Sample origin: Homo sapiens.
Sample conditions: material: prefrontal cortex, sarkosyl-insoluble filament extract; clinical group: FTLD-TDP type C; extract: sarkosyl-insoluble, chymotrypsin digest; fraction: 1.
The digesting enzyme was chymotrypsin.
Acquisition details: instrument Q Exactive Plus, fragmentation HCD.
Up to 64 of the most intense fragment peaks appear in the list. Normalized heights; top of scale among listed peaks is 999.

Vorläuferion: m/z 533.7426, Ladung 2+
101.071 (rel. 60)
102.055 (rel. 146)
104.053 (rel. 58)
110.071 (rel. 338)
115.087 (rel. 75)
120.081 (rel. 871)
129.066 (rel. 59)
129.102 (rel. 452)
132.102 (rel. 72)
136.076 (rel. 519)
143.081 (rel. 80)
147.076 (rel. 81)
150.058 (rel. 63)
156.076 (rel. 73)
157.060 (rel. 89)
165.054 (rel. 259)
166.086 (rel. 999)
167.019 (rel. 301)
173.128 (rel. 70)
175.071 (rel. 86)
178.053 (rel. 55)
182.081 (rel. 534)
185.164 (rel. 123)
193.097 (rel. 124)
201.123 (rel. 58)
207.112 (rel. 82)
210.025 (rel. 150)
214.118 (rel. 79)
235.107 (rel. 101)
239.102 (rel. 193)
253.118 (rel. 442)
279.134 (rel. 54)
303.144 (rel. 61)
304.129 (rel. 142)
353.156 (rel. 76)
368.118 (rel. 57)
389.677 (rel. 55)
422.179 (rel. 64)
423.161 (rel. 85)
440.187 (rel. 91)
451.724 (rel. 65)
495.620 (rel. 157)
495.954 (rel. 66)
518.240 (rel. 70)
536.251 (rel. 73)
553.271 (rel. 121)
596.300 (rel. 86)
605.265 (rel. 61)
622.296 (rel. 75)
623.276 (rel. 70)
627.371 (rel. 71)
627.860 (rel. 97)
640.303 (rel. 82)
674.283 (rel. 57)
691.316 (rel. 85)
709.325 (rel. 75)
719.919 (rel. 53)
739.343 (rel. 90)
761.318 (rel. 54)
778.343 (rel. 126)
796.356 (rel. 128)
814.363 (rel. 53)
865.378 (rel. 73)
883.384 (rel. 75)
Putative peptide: QSHSISSSSF [near certain]
Mods: none | Calculated monoisotopic mass: 1065.4727 Da | Error: -1.9 ppm | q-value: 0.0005 | From protein: Reticulon-3 (RTN3, O95197) | Residues: 9-18 | Organism: Homo sapiens | Observed mass: 1065.471 Da | Residues the ladder does not order: Q1-H3
What each peak is:
101.071  a1
110.071  immonium H
120.081  immonium F
147.076  internal SS-CO
157.060  internal SS-H2O
166.086  y1
173.128  internal SI-CO
175.071  internal SS
201.123  internal SI
235.107  y2-H2O
253.118  y2
353.156  b3
422.179  b4-H2O
423.161  b4-NH3
440.187  b4
553.271  b5
622.296  b6-H2O
623.276  b6-NH3
640.303  b6
709.325  b7-H2O
796.356  b8-H2O
814.363  b8
883.384  b9-H2O